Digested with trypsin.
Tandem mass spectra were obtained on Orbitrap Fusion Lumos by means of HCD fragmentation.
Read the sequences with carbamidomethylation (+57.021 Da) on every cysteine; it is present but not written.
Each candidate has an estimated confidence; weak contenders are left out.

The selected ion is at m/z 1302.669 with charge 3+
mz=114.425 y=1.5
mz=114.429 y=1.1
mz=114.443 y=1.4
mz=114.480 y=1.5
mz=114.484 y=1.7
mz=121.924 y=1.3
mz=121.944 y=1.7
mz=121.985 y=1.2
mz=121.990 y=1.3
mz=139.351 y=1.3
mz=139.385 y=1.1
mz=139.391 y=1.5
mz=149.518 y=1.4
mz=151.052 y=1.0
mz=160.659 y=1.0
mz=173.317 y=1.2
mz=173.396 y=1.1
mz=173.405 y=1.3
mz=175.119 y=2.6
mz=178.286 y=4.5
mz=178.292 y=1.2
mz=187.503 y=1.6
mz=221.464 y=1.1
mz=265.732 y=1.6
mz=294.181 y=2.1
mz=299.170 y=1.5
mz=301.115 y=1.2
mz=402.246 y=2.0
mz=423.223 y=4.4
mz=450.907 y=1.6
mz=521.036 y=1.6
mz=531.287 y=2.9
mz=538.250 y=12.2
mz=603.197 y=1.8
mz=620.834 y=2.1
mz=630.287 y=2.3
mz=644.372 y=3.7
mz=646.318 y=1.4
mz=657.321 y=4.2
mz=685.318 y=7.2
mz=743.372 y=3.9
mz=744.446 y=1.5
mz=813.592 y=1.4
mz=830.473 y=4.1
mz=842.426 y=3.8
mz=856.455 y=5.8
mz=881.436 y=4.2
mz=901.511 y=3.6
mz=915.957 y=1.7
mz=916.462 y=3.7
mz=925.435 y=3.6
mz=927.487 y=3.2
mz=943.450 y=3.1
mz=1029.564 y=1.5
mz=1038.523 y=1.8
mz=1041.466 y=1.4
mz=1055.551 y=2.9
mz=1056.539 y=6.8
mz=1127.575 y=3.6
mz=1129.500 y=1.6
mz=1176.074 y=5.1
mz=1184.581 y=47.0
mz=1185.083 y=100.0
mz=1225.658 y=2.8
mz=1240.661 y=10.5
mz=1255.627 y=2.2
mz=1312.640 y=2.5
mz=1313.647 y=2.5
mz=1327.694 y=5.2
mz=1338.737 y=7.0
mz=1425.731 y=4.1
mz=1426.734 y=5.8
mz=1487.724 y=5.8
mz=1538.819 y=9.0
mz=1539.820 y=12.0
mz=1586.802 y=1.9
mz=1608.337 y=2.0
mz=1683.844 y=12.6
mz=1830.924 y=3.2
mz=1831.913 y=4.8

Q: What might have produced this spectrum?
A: EAPPSYGQLIAQGLIPPVEDFPVCSPNQASVLENLR
Conf.: high

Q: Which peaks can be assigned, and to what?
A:
y1: 175.119
int PPV: 294.181
int GQL: 299.170
y3: 402.246
int PPVE: 423.223
y4: 531.287
int PPVED: 538.250
y11^2: 620.834
int PPSYGQ: 630.287
y5: 644.372
int PSYGQL: 646.318
int PPVEDF: 685.318
y7: 830.473
y15^2: 842.426
y8: 901.511
y16^2: 915.957
b9-18: 925.435
b9: 943.450
y9: 1029.564
b10-18: 1038.523
b10: 1056.539
b11: 1127.575
y21-17^2: 1176.074
y21^2: 1184.581
y21^2 isotope: 1185.083
y11: 1240.661
b12: 1255.627
b13: 1312.640
b13 isotope: 1313.647
y12: 1327.694
b14: 1425.731
b14 isotope: 1426.734
y13: 1487.724
b15: 1538.819
b15 isotope: 1539.820
y14: 1586.802
y15: 1683.844
y16: 1830.924
y16 isotope: 1831.913

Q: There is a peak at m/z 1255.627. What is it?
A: m/z 1255.627 corresponds to b12, i.e. the first 12 residues (EAPPSYGQLIAQ), charge 1+.

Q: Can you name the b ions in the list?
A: b9, b10, b11, b12, b13, b14 and b15.